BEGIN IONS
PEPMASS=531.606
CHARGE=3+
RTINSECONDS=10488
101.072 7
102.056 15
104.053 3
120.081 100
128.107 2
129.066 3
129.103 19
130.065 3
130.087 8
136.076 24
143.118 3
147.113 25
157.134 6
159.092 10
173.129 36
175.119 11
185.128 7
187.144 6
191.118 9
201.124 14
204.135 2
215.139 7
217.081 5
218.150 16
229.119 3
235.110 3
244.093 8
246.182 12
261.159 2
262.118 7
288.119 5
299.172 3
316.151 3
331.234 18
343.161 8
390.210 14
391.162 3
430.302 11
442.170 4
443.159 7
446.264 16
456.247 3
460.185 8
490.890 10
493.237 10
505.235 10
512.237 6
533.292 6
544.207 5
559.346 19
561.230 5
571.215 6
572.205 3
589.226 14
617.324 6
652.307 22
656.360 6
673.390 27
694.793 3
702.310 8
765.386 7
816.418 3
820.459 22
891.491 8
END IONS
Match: WGTDELAFNEVLAK
Confidence: 99%
Also possible: none
Monoisotopic mass: 1591.7882 Da; Protein match: Annexin A13 (ANXA13, P27216); Species: Homo sapiens
Explained peaks: {"120.081": "immonium F", "673.390": "y6", "147.113": "y1", "820.459": "y7", "129.103": "y1-H2O", "559.346": "y5", "331.234": "y3", "218.150": "y2", "102.056": "immonium E", "201.124": "y2-NH3", "589.226": "b5", "430.302": "y4", "159.092": "immonium W", "343.161": "int. NEV", "130.087": "y1-NH3", "891.491": "y8", "702.310": "b6", "244.093": "int. NE", "460.185": "b4", "262.118": "int. FN", "185.128": "int. LA", "571.215": "b5-H2O", "157.134": "int. LA-CO", "656.360": "y6-NH3", "561.230": "a5", "217.081": "int. TD", "442.170": "b4-H2O", "229.119": "int. EV", "456.247": "int. NEVL", "391.162": "int. FNE"}

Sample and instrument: Origin (species): Homo sapiens. Digestion enzyme: trypsin. Fragmented by HCD.